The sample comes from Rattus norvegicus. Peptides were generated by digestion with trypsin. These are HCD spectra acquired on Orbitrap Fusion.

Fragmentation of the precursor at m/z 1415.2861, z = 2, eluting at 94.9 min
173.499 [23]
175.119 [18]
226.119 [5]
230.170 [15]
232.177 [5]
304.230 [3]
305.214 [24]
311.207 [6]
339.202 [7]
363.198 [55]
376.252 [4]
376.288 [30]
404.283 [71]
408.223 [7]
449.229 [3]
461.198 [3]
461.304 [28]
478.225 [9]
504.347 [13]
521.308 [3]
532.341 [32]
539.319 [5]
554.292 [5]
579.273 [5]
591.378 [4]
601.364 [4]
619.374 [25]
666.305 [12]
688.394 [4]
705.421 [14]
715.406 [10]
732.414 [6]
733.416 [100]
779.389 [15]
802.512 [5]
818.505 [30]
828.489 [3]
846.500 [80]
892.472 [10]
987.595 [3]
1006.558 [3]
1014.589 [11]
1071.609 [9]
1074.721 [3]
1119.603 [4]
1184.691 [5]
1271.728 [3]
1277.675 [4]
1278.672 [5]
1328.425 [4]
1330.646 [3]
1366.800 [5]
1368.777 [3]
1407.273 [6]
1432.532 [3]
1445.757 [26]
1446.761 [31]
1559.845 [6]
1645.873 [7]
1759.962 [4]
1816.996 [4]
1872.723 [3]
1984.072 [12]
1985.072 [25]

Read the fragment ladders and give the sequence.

Precursor (2+) at m/z 1415.2861: neutral mass 2828.558 Da.

From the C-terminus, the y series, with water plus one proton (19.018) as its origin:
y1 175.119: +156.101 = R
y3 363.198: +188.079 = a mass that would fit G + M, or S + T
y4 478.225: +115.027 = D
y5 579.273: +101.048 = T
y6 666.305: +87.032 = S
y7 779.389: +113.084 = L/I
y8 892.472: +113.083 = L/I
y10 1119.603: +227.131 = a mass that would fit A + R, or L/I + N, or Q + V
y12 1277.675: +158.072 = a mass that would fit A + S, or G + T
y14 1445.757: +168.082 = a mass that would fit A + P
y16 1645.873: +200.116 = a mass that would fit L/I + S, or T + V
y? 1984.072: +338.199 = residues left unassigned
From the final y ion to the whole peptide (MH+): 845.49 = residues left unassigned

Reading from the N-terminal end, the b series starts at a proton (1.007):
b1 404.283: +403.276 = V with the terminal +304.21
b2 461.304: +57.021 = G
b3 532.341: +71.037 = A
b4 619.374: +87.033 = S
b5 733.416: +114.042 = N
b6 846.500: +113.084 = L/I
b8 1014.589: +168.089 = a mass that would fit A + P
b9 1071.609: +57.020 = G
b10 1184.691: +113.082 = L/I
b11 1271.728: +87.037 = S

Between the cleavages of b 1271.728 and y 1445.757, by the precursor mass: 113.09 = L/I

Sequence with mass gaps: (tmtpro)-VGASNL[168.089 Da]GLSL[168.082 Da][158.072 Da][227.131 Da]LLSTD[188.079 Da]R. L = Leu or Ile.

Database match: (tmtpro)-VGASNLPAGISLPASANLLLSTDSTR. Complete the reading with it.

- PA: calculated 168.090, observed 168.089
- PA: calculated 168.090, observed 168.082
- SA: calculated 158.069, observed 158.072
- NL: calculated 227.127, observed 227.131
- ST: calculated 188.080, observed 188.079
Total: 2828.557 Da calculated, 2828.558 Da from the precursor.

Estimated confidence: 0.99
Assignments: 733.416 is b5, 846.500 is b6, 404.283 is b1, 363.198 is y3, 532.341 is b3, 1446.761 is y14 M+1, 376.288 is a1, 818.505 is a6, 461.304 is b2, 1445.757 is y14, 619.374 is b4, 1985.072 is y20 M+1, 305.214 is intact tag, 175.119 is y1, 779.389 is y7, 705.421 is a5, 504.347 is a3, 666.305 is y6, 1984.072 is y20, 1014.589 is b8, 715.406 is b5-H2O, 892.472 is y8, 1071.609 is b9, 478.225 is y4, 1645.873 is y16, 339.202 is int LPAG, 554.292 is int PASANL, 1184.691 is b10, 579.273 is y5, 1278.672 is y12 M+1, 226.119 is int PAG, 539.319 is int PAGISL, 1366.800 is b12-H2O, 601.364 is b4-H2O, 591.378 is a4, 1119.603 is y10, 1277.675 is y12, 828.489 is b6-H2O, 1271.728 is b11, 461.198 is y4-NH3